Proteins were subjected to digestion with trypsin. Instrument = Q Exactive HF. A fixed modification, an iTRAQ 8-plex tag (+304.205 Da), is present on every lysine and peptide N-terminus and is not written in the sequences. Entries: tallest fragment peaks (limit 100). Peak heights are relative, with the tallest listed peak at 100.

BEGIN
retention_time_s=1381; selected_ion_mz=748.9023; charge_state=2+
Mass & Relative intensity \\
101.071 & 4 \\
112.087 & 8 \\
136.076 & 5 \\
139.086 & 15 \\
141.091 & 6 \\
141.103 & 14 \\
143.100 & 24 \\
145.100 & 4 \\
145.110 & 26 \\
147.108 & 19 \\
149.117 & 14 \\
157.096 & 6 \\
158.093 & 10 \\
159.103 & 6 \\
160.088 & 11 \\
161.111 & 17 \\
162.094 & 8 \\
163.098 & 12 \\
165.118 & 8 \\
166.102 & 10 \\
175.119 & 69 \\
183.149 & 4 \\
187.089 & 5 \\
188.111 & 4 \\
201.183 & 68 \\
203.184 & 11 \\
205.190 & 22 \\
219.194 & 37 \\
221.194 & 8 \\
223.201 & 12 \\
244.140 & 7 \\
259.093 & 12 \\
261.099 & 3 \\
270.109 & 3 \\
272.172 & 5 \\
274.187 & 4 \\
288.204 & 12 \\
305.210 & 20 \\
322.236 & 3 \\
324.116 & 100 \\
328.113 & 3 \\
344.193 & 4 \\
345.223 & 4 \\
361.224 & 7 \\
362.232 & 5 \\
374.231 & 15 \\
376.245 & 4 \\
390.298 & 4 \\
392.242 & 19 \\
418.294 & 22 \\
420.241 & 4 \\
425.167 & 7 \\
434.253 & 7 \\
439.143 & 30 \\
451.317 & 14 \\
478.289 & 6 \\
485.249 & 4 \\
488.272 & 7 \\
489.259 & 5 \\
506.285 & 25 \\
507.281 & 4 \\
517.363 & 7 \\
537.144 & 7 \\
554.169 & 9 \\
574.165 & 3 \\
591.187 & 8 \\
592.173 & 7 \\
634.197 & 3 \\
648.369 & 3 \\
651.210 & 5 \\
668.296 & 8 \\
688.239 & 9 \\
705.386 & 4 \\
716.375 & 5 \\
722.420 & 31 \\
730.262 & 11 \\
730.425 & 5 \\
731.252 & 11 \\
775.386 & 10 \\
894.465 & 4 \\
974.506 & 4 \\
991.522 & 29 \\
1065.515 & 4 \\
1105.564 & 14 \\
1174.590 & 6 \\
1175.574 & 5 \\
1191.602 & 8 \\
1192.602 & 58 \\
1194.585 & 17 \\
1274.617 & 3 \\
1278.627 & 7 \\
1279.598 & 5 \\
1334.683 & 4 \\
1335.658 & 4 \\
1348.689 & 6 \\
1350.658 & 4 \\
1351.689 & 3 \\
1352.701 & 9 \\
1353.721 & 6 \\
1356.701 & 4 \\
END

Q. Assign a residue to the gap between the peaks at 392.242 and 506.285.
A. gap=114.043; residue=asparagine (N); residue mass=114.043

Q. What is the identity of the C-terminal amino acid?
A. Arginine [R].

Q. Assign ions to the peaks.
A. y1 at 175.119, y2 at 274.187, y3 at 361.224, y6 at 722.420, y8 at 894.465, y9 at 991.522, y10 at 1105.564, b1 at 392.242, b2 at 506.285, b5 at 775.386, y1-17 at 158.093, y3-17 at 344.193, y6-17 at 705.386, y9-17 at 974.506, b2-18 at 488.272, b2-17 at 489.259, a2 at 478.289, internal PGD at 270.109, R-17 immonium at 112.087, intact tag at 305.210

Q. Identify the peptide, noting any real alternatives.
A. {"SNPGDFTLSVR": "near certain"}

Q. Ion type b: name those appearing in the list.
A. b1, b2 and b5.

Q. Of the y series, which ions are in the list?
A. y1, y2, y3, y6, y8, y9 and y10.

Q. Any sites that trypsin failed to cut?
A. No.

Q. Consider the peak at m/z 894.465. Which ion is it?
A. For m/z 894.465, the assignment is y8: the last 8 residues (GDFTLSVR), charge 1+.